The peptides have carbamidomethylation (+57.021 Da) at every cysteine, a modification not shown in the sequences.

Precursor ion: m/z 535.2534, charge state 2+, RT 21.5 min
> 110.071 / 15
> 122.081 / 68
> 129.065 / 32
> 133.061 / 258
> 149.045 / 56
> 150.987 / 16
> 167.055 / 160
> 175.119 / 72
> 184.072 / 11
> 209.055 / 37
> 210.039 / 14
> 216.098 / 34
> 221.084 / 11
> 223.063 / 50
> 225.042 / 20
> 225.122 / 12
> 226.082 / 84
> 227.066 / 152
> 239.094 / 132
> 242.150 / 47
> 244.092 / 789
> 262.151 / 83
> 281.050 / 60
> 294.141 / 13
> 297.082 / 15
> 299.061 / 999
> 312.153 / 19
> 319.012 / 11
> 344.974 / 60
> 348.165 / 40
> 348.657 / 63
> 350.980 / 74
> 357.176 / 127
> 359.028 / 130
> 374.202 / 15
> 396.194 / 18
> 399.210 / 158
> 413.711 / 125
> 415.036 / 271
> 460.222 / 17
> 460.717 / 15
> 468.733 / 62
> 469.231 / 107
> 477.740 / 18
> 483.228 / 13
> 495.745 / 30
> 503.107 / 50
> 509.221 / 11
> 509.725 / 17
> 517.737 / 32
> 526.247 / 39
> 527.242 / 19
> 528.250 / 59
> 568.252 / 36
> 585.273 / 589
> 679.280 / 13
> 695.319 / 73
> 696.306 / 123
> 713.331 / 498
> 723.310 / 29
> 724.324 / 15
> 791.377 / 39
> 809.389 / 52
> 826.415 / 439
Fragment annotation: 175.119 = y1 +R | 262.151 = y2 +S | 399.210 = y3 +H | 528.250 = y4 +E | 585.273 = y5 +G | 713.331 = y6 +Q | 826.415 = y7 +L | 413.711 = y7++ | 477.740 = y8++ +Q | 244.092 = b2 +DQ | 357.176 = b3 +L | 568.252 = y5-NH3 | 695.319 = y6-H2O | 696.306 = y6-NH3 | 348.165 = y6-H2O++ | 348.657 = y6-NH3++ | 809.389 = y7-NH3 | 468.733 = y8-H2O++ | 469.231 = y8-NH3++ | 226.082 = b2-H2O | 227.066 = b2-NH3 | 216.098 = a2 | 526.247 = precursor-H2O++ | 242.150 = int(QL) | 110.071 = immonium H
Best candidate: DQLQGEHSR
Confidence in the match: 0.99
Lower-ranked matches: none found
Modified residues: none; Chemical formula: C42H68N16O17; Calculated mass: 1068.4948 Da; Matched intensity: 58%; Backbone bonds with an ion: 8 of 8; From protein: Beta-taxilin (TXLNB, Q8N3L3); Protein positions: 198-206; Protein's organism: Homo sapiens

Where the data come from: In terms of species, the sample is from Homo sapiens. Enzyme: trypsin. Fragmentation = HCD.